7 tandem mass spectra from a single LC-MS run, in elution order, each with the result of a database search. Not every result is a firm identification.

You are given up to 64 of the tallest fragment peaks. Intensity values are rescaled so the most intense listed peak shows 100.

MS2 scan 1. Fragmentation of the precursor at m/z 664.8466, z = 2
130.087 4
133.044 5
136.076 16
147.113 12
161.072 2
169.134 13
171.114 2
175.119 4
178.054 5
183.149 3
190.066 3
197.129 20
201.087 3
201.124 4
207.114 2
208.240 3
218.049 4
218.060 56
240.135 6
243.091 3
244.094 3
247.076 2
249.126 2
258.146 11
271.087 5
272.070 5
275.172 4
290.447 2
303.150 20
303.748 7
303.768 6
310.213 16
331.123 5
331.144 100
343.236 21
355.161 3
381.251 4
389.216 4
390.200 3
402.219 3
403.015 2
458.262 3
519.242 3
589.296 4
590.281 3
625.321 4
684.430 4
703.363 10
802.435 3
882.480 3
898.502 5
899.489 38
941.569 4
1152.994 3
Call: C(cam)GLVPVLAEN(deam)QK
Confidence: 0.95
Alternatives: n/a
Theoretical neutral mass: 1327.6806 Da | Precursor neutral mass: 1327.679 Da | Order not shown by the fragments: C1-G2
Assignments:
| m/z | ion |
|---|---|
| 130.087 | y1-NH3 |
| 133.044 | a1 |
| 147.113 | y1 |
| 169.134 | internal-VP-CO |
| 171.114 | internal-GL |
| 190.066 | a2 |
| 197.129 | internal-VP |
| 201.087 | internal-AE |
| 218.060 | b2 |
| 244.094 | internal-N(deam)Q |
| 258.146 | y2-NH3 |
| 275.172 | y2 |
| 303.150 | a3 |
| 310.213 | internal-LVP |
| 331.144 | b3 |
| 381.251 | internal-PVLA |
| 390.200 | y3 |
| 519.242 | y4 |
| 590.281 | y5 |
| 625.321 | internal-PVLAEN(deam) |
| 703.363 | y6 |
| 802.435 | y7 |
| 899.489 | y8 |

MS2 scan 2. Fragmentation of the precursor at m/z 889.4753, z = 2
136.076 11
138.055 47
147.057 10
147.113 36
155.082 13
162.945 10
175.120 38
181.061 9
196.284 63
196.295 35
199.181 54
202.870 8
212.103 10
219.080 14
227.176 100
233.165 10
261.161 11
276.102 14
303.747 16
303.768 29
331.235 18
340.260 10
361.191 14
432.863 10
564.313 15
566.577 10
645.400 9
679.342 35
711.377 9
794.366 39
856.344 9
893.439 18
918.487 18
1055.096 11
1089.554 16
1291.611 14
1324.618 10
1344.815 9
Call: LLLFSDGNSQ(deam)GATAAAIK
Confidence: 0.75
Alternatives: LLLFSDGN(deam)SQGATAAAIK (prob. 0.10)
Precursor neutral mass: 1776.936 Da
Assignments, assuming the first:
| m/z | ion |
|---|---|
| 147.113 | y1 |
| 199.181 | a2 |
| 227.176 | b2 |
| 331.235 | y3 |
| 340.260 | b3 |
| 645.400 | y7 |
| 918.487 | y10 |
| 1089.554 | y12 |
| 1291.611 | y14 |

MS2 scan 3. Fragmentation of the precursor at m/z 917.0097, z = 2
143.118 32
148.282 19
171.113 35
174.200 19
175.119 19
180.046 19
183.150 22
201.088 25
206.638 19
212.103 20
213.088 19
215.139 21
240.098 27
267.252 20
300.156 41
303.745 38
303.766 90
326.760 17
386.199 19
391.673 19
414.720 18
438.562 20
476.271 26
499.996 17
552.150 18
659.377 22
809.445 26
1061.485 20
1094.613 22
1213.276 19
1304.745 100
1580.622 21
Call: VAEQTPLTALYVAN(deam)LTK
Confidence: 0.80
Alternatives: n/a
Precursor neutral mass: 1832.005 Da
Assignments:
| m/z | ion |
|---|---|
| 143.118 | a2 |
| 171.113 | b2 |
| 300.156 | b3 |
| 476.271 | y4 |
| 659.377 | internal-PLTALY |
| 809.445 | y7 |
| 1094.613 | y10 |
| 1304.745 | y12 |

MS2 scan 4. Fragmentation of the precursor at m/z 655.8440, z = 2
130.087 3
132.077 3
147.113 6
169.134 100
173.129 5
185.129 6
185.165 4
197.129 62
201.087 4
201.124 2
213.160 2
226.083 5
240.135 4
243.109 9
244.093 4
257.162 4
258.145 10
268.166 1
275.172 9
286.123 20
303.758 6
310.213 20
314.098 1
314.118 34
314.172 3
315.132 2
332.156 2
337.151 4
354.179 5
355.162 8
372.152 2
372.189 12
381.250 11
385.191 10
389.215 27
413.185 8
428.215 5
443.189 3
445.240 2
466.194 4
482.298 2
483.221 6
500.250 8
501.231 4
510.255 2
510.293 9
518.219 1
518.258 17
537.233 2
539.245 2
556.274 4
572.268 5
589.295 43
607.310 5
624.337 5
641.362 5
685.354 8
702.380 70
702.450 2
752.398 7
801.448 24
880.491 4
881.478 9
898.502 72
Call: C(pyrocam)GLVPVLAENQK
Confidence: 0.70
Alternatives: n/a
Precursor neutral mass: 1309.673 Da
Assignments:
| m/z | ion |
|---|---|
| 130.087 | y1-NH3 |
| 147.113 | y1 |
| 169.134 | internal-VP-CO |
| 185.129 | internal-LA |
| 185.165 | internal-LV-CO |
| 197.129 | internal-VP |
| 201.087 | internal-AE |
| 213.160 | internal-LV |
| 226.083 | internal-EN-H2O |
| 243.109 | internal-NQ |
| 244.093 | internal-EN |
| 257.162 | y2-H2O |
| 258.145 | y2-NH3 |
| 275.172 | y2 |
| 286.123 | a3 |
| 310.213 | internal-LVP |
| 314.118 | b3 |
| 314.172 | internal-LAE |
| 315.132 | internal-AEN |
| 372.152 | internal-ENQ |
| 372.189 | y3-NH3 |
| 381.250 | internal-PVLA |
| 385.191 | a4 |
| 389.215 | y3 |
| 413.185 | b4 |
| 428.215 | internal-LAEN |
| 443.189 | internal-AENQ |
| 500.250 | y4-H2O |
| 501.231 | y4-NH3 |
| 510.293 | internal-PVLAE |
| 518.258 | y4 |
| 572.268 | y5-NH3 |
| 589.295 | y5 |
| 624.337 | internal-PVLAEN |
| 685.354 | y6-NH3 |
| 702.380 | y6 |
| 801.448 | y7 |
| 880.491 | y8-H2O |
| 881.478 | y8-NH3 |
| 898.502 | y8 |

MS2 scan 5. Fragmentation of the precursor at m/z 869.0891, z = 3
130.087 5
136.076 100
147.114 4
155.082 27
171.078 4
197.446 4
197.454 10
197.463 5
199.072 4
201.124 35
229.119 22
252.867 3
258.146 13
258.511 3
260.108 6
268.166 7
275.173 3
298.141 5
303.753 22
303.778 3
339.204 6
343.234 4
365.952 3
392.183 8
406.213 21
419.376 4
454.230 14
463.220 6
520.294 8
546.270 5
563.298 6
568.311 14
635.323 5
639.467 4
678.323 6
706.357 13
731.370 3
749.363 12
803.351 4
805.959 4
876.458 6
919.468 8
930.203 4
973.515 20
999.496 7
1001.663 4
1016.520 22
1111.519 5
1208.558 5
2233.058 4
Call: DLYANTVLSGGSTM(ox)YPGIADR(cit)MQK
Confidence: 0.40
Alternatives: n/a
Precursor neutral mass: 2604.245 Da
Assignments:
| m/z | ion |
|---|---|
| 130.087 | y1-NH3 |
| 136.076 | Y immonium |
| 147.114 | y1 |
| 155.082 | internal-PG |
| 201.124 | a2 |
| 229.119 | b2 |
| 258.146 | y2-NH3 |
| 260.108 | internal-MQ |
| 268.166 | internal-PGI |
| 275.173 | y2 |
| 339.204 | internal-PGIA |
| 392.183 | b3 |
| 406.213 | y3 |
| 454.230 | internal-PGIAD |
| 463.220 | b4 |
| 546.270 | y4-NH3 |
| 563.298 | y4 |
| 749.363 | y6 |
| 919.468 | y8 |
| 999.496 | y9-NH3 |
| 1016.520 | y9 |

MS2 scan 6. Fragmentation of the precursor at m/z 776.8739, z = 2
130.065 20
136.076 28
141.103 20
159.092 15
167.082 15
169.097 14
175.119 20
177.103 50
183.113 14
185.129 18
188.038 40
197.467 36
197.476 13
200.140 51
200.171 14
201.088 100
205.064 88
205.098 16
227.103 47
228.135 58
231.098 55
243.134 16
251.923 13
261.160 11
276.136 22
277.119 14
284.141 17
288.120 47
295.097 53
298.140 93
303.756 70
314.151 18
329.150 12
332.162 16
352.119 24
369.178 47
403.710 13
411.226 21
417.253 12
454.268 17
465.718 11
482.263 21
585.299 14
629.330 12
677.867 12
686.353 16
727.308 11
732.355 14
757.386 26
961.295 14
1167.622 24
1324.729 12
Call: APEALFQPSFLGM(ox)E
Confidence: 0.99
Alternatives: n/a
Theoretical neutral mass: 1551.7279 Da | Precursor neutral mass: 1551.733 Da | Order not shown by the fragments: A1-P2, P8-L11, M13-E14
Assignments:
| m/z | ion |
|---|---|
| 141.103 | a2 |
| 169.097 | b2 |
| 231.098 | y2-CH4SO |
| 288.120 | y3-CH4SO |
| 295.097 | y2 |
| 298.140 | b3 |
| 314.151 | internal-PSF-H2O |
| 332.162 | internal-PSF |
| 352.119 | y3 |
| 369.178 | b4 |
| 411.226 | internal-PEAL |
| 454.268 | a5 |
| 482.263 | b5 |
| 629.330 | b6 |
| 686.353 | internal-PEALFQ |
| 732.355 | y7-CH4SO |
| 757.386 | b7 |

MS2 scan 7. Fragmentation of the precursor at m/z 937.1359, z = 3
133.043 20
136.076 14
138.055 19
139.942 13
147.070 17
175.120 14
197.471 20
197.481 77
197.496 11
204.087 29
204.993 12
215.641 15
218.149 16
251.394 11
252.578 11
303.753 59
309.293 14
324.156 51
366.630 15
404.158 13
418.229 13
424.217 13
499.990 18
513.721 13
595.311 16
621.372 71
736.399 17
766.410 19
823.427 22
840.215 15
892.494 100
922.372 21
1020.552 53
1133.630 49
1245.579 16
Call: AGIC(cam)FGDSGGPLIC(cam)NGVLQGVDSFVIR at M+1
Confidence: 0.85
Alternatives: n/a
Theoretical neutral mass: 2807.3735 Da | Precursor neutral mass: 2808.386 Da (M+1 peak) | Order not shown by the fragments: A1-G10, P11-I13, C14-V17, S23-I26
Assignments:
| m/z | ion |
|---|---|
| 133.043 | C(cam) immonium |
| 175.120 | y1 |
| 418.229 | y7 2+ |
| 621.372 | y5 |
| 736.399 | y6 |
| 892.494 | y8 |
| 922.372 | b10 |
| 1020.552 | y9 |
| 1133.630 | y10 |
| 1245.579 | b13 |

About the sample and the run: This sample is of Equus caballus origin. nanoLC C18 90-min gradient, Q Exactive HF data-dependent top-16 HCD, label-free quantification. Peptides were generated by digestion with trypsin. For these measurements the instrument was Q Exactive HF.